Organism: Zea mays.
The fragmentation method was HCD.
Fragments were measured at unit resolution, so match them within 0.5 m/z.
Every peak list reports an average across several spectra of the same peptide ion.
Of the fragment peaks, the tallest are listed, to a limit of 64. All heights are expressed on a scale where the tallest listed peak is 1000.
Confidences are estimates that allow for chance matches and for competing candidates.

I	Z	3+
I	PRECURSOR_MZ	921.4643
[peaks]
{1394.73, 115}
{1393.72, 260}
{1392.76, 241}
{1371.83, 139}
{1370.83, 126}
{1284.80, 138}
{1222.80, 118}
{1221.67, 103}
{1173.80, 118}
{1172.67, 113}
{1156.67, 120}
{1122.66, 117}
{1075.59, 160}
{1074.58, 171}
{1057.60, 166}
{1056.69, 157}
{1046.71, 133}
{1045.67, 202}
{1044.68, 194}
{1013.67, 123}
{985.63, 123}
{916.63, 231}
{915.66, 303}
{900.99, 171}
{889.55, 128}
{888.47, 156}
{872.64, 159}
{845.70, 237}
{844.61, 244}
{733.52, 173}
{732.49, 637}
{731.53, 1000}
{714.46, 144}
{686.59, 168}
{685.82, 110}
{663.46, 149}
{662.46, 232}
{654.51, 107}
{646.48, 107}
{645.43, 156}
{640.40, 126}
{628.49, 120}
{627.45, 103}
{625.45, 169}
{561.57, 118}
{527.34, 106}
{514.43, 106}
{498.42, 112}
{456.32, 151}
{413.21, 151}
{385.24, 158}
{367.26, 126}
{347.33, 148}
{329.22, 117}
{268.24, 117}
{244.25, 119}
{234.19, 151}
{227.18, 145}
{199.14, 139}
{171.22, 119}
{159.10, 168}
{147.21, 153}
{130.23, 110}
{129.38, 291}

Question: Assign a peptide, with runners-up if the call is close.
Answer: {"KFGNSQPEWFGNPTQEALPSTVLSK": "almost certain"}

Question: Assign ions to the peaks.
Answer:
147.21  y1
159.10  W immonium
234.19  y2
347.33  y3
645.43  b6-NH3
662.46  b6
685.82  y13(2+)
714.46  y7-NH3
731.53  y7
844.61  y8
888.47  b8
915.66  y9
1044.68  y10
1057.60  b9-NH3
1074.58  b9
1172.67  y11
1221.67  b10
1370.83  y13
1392.76  b12
1393.72  b12 iso1

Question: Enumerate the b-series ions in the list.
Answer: b6, b8, b9, b10 and b12.

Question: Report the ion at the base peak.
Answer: Ion: y7. m/z: 731.53. Corresponds to the last 7 residues (PSTVLSK), charge 1+.

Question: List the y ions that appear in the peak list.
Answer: y1, y2, y3, y7, y8, y9, y10, y11 and y13.

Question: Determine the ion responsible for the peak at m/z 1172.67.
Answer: m/z 1172.67 is due to y11, that is, the last 11 residues (QEALPSTVLSK), charge 1+.